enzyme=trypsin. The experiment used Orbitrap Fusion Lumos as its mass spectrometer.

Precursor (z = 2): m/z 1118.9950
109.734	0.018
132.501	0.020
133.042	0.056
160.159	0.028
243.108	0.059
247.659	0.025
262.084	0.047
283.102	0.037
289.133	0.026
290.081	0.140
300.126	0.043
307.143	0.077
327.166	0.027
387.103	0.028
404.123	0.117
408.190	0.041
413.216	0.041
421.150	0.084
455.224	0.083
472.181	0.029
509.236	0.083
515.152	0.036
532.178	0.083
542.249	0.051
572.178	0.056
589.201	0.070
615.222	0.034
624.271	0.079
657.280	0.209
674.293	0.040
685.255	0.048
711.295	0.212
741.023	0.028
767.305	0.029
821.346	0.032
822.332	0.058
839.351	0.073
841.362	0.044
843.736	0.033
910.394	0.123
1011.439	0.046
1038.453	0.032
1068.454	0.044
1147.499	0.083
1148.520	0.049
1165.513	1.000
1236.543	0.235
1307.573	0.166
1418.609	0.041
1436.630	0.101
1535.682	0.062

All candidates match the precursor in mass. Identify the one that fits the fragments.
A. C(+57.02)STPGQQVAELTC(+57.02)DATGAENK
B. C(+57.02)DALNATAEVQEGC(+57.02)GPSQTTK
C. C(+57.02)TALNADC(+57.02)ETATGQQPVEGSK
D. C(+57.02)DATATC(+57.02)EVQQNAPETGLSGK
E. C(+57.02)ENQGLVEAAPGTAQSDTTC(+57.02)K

Best fit: E

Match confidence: near certain
Explained peaks:
a1 133.042
int. NQ 243.108
a2 262.084
y2-H2O 289.133
b2 290.081
y2 307.143
int. APGT 327.166
b3-NH3 387.103
b3 404.123
y3 408.190
int. NQGL 413.216
int. PGTAQ 455.224
y4 509.236
b4-NH3 515.152
b4 532.178
b5-NH3 572.178
b5 589.201
y5 624.271
b6-NH3 685.255
y6 711.295
y7-H2O 821.346
y7-NH3 822.332
y7 839.351
y8 910.394
y9 1011.439
y10 1068.454
y11-H2O 1147.499
y11 1165.513
y12 1236.543
y13 1307.573
y14-H2O 1418.609
y14 1436.630
y15 1535.682